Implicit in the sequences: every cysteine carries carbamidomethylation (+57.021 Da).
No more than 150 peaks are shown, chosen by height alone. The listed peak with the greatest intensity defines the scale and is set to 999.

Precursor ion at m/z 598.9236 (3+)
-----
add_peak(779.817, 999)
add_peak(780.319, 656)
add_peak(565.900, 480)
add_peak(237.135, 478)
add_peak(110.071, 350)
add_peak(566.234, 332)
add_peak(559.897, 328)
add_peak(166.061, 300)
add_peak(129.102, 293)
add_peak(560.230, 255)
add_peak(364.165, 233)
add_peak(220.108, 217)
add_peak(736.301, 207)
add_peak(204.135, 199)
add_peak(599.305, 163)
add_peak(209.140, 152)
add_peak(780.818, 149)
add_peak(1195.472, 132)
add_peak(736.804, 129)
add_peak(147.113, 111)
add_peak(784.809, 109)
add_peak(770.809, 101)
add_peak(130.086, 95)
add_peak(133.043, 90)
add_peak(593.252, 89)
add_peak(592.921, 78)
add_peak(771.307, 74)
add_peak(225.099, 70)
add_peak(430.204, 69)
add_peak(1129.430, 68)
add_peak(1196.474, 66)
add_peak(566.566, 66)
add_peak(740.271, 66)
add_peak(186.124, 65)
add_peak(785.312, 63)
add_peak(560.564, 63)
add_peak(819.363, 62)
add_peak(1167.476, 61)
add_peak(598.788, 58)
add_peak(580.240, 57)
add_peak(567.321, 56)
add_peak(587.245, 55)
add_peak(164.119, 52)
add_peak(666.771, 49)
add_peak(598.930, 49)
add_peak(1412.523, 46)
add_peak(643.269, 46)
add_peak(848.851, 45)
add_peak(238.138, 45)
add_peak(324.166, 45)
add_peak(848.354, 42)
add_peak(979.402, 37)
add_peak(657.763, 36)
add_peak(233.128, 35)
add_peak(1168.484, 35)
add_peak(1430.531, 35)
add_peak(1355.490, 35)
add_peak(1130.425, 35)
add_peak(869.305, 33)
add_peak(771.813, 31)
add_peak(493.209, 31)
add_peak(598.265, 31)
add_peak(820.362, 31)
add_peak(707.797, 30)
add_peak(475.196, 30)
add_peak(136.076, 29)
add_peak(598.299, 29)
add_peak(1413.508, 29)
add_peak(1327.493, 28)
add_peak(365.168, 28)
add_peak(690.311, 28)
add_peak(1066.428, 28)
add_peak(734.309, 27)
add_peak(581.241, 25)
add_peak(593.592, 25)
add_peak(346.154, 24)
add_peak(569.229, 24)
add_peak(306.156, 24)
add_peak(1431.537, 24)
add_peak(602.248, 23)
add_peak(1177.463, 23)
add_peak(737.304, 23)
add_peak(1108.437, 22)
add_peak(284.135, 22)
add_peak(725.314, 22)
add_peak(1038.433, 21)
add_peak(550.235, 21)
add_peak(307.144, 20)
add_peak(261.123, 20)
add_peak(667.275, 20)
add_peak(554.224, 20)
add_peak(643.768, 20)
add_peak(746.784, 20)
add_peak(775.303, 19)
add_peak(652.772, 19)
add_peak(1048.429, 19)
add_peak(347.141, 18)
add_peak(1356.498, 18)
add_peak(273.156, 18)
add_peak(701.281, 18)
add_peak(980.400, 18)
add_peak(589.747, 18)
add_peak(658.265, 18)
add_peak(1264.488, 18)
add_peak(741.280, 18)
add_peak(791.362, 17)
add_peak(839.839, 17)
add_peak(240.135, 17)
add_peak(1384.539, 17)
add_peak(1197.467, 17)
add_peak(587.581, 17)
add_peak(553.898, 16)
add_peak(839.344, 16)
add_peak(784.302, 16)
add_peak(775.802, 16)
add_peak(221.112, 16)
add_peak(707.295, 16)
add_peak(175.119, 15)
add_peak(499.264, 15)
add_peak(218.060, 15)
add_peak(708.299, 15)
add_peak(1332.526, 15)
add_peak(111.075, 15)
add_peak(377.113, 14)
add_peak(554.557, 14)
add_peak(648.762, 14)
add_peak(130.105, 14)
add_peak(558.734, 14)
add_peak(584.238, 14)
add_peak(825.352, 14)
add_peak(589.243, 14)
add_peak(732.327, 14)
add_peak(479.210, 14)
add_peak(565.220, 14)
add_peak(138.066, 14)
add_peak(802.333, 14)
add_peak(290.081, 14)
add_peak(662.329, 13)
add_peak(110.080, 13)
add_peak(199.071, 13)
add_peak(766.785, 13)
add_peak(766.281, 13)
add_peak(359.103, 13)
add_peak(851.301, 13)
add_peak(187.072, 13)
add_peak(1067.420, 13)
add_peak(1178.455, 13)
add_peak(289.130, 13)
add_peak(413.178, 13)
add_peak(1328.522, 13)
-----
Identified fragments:
y_13++ 779.817
y_13++ 13C 780.319
y_14+++ 565.900
b_2 237.135
imm H 110.071
y_14+++ 13C 566.234
y_1-H2O 129.102
y_3 364.165
y_12++ 736.301
y_2 204.135
a_2 209.140
y_13++ 13C2 780.818
y_12++ 13C 736.804
y_1 147.113
y_13-H2O++ 770.809
y_1-NH3 130.086
imm C(cam) 133.043
parent-H2O+++ 13C 593.252
parent-H2O+++ 592.921
y_13-H2O++ 13C 771.307
internal HS 225.099
internal SGER 430.204
y_9 1129.430
y_14+++ 13C2 566.566
y_6 740.271
y_2-H2O 186.124
y_5 580.240
y_10++ 643.269
y_14++ 13C 848.851
b_2 13C 238.138
b_3 324.166
y_14++ 848.354
internal PY-CO 233.128
y_9 13C 1130.425
y_7 869.305
y_13-H2O++ 13C2 771.813
y_4 493.209
y_11++ 707.797
y_4-H2O 475.196
imm Y 136.076
y_3 13C 365.168
y_5 13C 581.241
parent-H2O+++ 13C2 593.592
y_3-H2O 346.154
b_3-H2O 306.156
y_12++ 13C2 737.304
internal PY 261.123
y_10++ 13C 643.768
y_3-NH3 347.141
y_6 13C 741.280
y_14-H2O++ 13C 839.839
y_14-H2O++ 839.344
b_12-H2O++ 707.295
internal CG 218.060
y_11++ 13C 708.299
imm H 13C 111.075
internal ECS 377.113
y_1-H2O 13C 130.105
y_9++ 565.220
internal EC 290.081
internal ECS-H2O 359.103
y_7-H2O 851.301
internal GE 187.072
Rank 1: VHSGERPYECSECGK
Reliability: firm
Precursor error: +1.6 ppm
Cleavages seen: 13 of 14
Precursor neutral mass: 1793.749 Da

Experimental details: Conditions of this sample: run type: standard. Precursors were fragmented using HCD. No biological sample was used; the peptides were synthesised.